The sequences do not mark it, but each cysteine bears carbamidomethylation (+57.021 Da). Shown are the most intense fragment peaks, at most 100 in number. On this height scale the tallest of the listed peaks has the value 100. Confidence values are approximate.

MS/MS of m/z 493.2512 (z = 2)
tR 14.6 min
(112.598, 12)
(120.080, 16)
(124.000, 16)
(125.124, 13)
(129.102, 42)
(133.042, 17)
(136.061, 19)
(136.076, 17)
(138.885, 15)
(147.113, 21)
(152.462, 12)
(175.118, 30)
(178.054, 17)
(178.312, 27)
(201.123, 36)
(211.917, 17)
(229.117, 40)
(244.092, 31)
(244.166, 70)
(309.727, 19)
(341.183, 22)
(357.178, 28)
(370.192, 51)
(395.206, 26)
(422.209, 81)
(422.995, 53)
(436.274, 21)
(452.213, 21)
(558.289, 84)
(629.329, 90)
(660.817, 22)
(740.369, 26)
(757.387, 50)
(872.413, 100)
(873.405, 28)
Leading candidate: IDQAAENPK
Certainty: 0.99
PTMs: none
Monoisotopic mass: 984.4876 Da
Bonds covered: 6 of 8
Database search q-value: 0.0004
Precursor neutral mass: 984.488 Da
Fragment annotation: y1-H2O = 129.10, y1 = 147.11, a2 = 201.12, b2 = 229.12, internal DQ = 244.09, y2 = 244.17, y3-NH3 = 341.18, b3 = 357.18, y7-H2O++ = 370.19, y5 = 558.29, y6 = 629.33, y7 = 757.39, y8 = 872.41

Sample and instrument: Species of origin: Arabidopsis thaliana. The study searched for regulators of the meiotic recombinase DMC1 stability in Arabidopsis by anti-FLAG immunoprecipitation-mass spectrometry of DMC1-FLAG transgenic plants, with empty-vector (FLAG) plants used to remove background interactors. Candidate interactors were analysed for GO enrichment and DMC1 ubiquitination sites were mapped. Recorded for this sample: treatment: anti-FLAG immunoprecipitation. The protease used was trypsin. Acquisition: HCD on Orbitrap Fusion Lumos.